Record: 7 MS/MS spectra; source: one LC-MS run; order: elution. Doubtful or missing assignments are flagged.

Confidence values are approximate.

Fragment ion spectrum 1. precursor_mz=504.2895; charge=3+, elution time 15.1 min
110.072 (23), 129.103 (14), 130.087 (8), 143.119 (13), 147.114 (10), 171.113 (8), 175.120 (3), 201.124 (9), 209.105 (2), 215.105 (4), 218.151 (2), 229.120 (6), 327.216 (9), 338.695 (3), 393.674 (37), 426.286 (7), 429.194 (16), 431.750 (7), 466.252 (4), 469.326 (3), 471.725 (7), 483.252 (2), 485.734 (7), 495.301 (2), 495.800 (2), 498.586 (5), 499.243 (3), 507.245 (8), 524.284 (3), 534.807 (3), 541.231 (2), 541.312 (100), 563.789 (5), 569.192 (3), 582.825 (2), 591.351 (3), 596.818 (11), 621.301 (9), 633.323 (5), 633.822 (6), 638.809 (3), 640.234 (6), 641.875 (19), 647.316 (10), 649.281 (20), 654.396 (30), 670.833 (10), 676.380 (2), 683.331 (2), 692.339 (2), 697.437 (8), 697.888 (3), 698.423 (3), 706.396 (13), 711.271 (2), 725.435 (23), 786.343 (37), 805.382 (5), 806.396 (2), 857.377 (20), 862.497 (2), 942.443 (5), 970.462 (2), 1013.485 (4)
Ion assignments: y_1 +R at 175.120; y_5 at 676.380; y_5(2+) at 338.695; y_8(2+) +VRH at 534.807; y_9(2+) +L at 591.351; y_10(2+) +T at 641.875; y_11(2+) +E at 706.396; b_2 +VE at 229.120; b_6 at 698.423; y_11-NH3(2+) at 697.888; a_2 at 201.124; Imm-H at 110.072
Ranked matches: {"VETLVRHPLYQR": "90%"}
Matched intensity: 15%
Backbone bonds with an ion: 7 of 11
Measured neutral mass: 1509.847 Da

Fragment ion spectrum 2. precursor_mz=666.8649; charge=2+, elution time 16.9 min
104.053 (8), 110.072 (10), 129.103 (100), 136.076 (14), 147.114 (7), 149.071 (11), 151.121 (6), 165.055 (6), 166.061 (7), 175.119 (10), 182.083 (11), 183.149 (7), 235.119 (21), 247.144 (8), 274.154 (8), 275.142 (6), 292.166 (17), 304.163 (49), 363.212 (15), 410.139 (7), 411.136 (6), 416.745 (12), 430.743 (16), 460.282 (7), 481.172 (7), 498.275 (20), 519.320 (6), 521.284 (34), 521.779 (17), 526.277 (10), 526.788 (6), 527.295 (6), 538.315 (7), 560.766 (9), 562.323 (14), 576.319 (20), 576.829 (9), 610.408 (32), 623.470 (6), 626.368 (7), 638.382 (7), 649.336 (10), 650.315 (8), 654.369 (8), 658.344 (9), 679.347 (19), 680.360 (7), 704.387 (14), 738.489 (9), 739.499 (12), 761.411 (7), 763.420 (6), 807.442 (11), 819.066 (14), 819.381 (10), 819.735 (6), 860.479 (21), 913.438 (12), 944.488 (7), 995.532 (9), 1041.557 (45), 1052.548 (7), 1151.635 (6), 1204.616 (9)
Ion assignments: y_1 +Y at 182.083; y_6 at 679.347; y_7 +K at 807.442; y_8 +H at 944.488; y_9 +P at 1041.557; y_9(2+) at 521.284; y_10 +Y at 1204.616; b_2 +KY at 292.166; b_4 +PH at 526.277; b_5 +K at 654.369; b_8 +PIM at 995.532; b_8(2+) at 498.275; b_9(2+) +G at 526.788; b_10 +V at 1151.635; b_10(2+) at 576.319; b_2-H2O at 274.154; b_2-NH3 at 275.142; parent-NH3(2+) at 658.344; internal PHK at 363.212; internal PHKPIM at 704.387; Imm-M at 104.053; Imm-H at 110.072; Imm-Y at 136.076; b_9(2+) 13C at 527.295
Ranked matches: {"KYPHKPIMGVY": "99%"}
Matched intensity: 38%
Backbone bonds with an ion: 8 of 10
Measured neutral mass: 1331.715 Da

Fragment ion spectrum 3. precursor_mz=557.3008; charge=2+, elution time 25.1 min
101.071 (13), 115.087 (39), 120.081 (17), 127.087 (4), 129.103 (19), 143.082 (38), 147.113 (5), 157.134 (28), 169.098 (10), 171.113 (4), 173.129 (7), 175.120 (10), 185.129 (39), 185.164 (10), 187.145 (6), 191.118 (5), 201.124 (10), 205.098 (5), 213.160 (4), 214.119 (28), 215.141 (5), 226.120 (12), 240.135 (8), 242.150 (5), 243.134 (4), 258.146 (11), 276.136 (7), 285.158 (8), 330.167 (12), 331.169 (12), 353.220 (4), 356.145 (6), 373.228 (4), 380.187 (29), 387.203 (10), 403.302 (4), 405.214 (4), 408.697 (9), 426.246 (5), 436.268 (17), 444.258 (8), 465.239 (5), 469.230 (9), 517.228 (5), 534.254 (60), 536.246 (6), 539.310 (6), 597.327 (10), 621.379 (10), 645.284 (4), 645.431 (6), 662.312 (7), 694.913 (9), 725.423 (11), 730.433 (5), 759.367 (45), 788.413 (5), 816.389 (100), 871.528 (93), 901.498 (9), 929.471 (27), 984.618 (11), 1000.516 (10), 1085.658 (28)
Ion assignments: y_1 +R at 175.120; y_4 +PMM at 534.254; y_5 +Q at 662.312; y_6 +P at 759.367; y_6(2+) at 380.187; y_7 +G at 816.389; y_7(2+) at 408.697; y_8 +I at 929.471; y_8(2+) at 465.239; y_9 +A at 1000.516; b_2 +LA at 185.129; y_4-NH3 at 517.228; y_5-NH3 at 645.284; a_2 at 157.134; internal AIG at 242.150; Imm-Q at 101.071
Ranked matches: {"LAIGPQPMMR": "99%"}
Matched intensity: 41%
Backbone bonds with an ion: 7 of 9
Measured neutral mass: 1112.587 Da

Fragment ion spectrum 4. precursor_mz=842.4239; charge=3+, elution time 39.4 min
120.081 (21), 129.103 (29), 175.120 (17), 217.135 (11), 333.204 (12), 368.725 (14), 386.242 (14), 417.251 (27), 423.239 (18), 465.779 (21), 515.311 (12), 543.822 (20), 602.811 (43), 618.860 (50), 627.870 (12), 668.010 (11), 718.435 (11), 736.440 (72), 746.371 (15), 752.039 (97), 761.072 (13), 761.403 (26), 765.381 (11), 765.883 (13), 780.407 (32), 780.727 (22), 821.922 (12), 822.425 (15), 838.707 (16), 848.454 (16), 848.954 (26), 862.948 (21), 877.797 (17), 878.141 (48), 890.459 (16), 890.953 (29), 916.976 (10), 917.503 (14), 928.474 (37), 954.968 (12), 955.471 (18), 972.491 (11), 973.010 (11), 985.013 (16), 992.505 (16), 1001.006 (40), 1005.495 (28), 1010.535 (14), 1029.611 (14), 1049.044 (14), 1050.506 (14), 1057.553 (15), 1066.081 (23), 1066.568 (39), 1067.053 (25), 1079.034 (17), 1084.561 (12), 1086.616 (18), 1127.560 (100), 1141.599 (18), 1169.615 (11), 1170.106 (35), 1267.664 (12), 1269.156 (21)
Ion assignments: y_1 +R at 175.120; y_3 +TF at 423.239; y_9(2+) at 602.811; y_12(2+) +ID[Dehydrated]D at 765.381; y_13(2+) +L at 821.922; y_14(2+) +H at 890.459; y_15(2+) +E at 954.968; y_16(2+) +T at 1005.495; y_17(2+) +F at 1079.034; y_18(2+) +P at 1127.560; y_18(3+) at 752.039; b_7 at 746.371; Imm-F at 120.081; y_12(2+) 13C at 765.883; y_13(2+) 13C at 822.425; y_14(2+) 13C at 890.953; y_15(2+) 13C at 955.471
Ranked matches: {"TGIPFTEHLID[Dehydrated]DYRLAYDTFR": "45%", "TGIPFTEHLIDD[Dehydrated]YRLAYDTFR": "45%", "other": "10%"}
Same sequence; the site is what is uncertain.
Measured neutral mass: 2524.250 Da

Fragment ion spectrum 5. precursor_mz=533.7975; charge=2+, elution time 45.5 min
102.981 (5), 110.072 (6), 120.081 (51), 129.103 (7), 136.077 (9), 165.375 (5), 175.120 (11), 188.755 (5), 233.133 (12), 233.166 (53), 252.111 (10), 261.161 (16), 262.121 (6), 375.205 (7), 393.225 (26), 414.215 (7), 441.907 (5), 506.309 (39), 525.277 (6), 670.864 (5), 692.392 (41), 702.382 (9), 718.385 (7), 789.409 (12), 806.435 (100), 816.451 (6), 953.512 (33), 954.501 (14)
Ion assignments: y_1 +R at 175.120; y_3 +FA at 393.225; y_4 +L at 506.309; y_5 +W at 692.392; y_6 +N at 806.435; y_7 +F at 953.512; b_2 +LF at 261.161; b_3 +N at 375.205; y_6-NH3 at 789.409; a_2 at 233.166; internal FN at 262.121; internal NWL at 414.215; Imm-F at 120.081
Ranked matches: {"LFNWLFAR": "99%"}
Matched intensity: 78%
Backbone bonds with an ion: 6 of 7
Measured neutral mass: 1065.580 Da

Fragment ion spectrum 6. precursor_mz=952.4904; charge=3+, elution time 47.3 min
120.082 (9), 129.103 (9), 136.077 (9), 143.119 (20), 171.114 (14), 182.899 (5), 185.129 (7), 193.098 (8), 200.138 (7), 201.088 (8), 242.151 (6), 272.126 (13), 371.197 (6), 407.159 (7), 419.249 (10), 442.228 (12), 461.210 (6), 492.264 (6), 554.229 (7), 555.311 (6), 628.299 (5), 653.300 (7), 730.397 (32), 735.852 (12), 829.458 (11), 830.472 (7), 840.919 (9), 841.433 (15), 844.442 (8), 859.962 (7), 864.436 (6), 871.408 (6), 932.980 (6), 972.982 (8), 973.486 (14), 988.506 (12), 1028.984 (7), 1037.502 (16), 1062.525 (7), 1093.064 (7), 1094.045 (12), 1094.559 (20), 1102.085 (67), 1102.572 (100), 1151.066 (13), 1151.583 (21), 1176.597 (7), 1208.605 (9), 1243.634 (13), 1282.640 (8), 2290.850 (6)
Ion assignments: y_3 +LMR at 419.249; y_6 +PVD at 730.397; y_7 +V at 829.458; y_12(2+) at 735.852; y_14(2+) +PL at 840.919; y_16(2+) +YT at 972.982; y_17(2+) +E at 1037.502; y_18(2+) +L at 1094.045; y_19(2+) +N at 1151.066; b_2 +AV at 171.114; b_3 +A at 242.151; b_4 +E at 371.197; b_5 +A at 442.228; b_6 +L at 555.311; y_17-NH3(2+) at 1028.984; a_2 at 143.119; internal AEA at 272.126; Imm-Y at 136.077; y_16(2+) 13C at 973.486
Ranked matches: {"AVAEALNLEYTPLHEVM[Oxidation]D[Methyl]VPVDLMR": "60%", "AVAEALNLEYTPLHE[Methyl]VM[Oxidation]DVPVDLMR": "25%", "other": "15%"}
Same sequence; the site is what is uncertain.
Measured neutral mass: 2854.449 Da

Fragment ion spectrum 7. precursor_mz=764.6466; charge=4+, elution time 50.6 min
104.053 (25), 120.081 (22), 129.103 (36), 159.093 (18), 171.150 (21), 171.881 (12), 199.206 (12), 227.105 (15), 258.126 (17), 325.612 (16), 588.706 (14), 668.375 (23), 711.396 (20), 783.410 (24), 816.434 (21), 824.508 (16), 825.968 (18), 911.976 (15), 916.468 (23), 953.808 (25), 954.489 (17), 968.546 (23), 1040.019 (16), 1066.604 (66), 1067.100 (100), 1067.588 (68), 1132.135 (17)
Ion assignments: y_5 at 668.375; y_6 +D at 783.410; y_14(2+) at 825.968; y_16(2+) +GD at 911.976; y_17(2+) +L at 968.546; y_19(2+) +PV at 1066.604; y_19(3+) at 711.396; y_20(2+) +M at 1132.135; b_2 +WA at 258.126; y_1-H2O at 129.103; Imm-M at 104.053; Imm-F at 120.081; Imm-W at 159.093; y_19(2+) 13C at 1067.100
Ranked matches: {"WAGDTNFMPVLGDVRVISEALDTTYRK with an M+1 precursor": "90%"}
Matched intensity: 60%
Backbone bonds with an ion: 8 of 26
Measured neutral mass: 3054.557 Da (M+1 peak)

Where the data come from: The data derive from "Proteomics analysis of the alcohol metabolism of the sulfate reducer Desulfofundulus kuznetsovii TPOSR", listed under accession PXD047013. The origin of the sample is Desulfofundulus sp. TPOSR. Experimental condition: strain: TPOSR (DSM 110707); genome: GCF_011393055.1; material: cells; treatment: lactate (20 mM) as electron donor; time: mid-exponential phase. The enzyme used for digestion was trypsin. Note that the data were acquired on Orbitrap Exploris 480 with HCD fragmentation.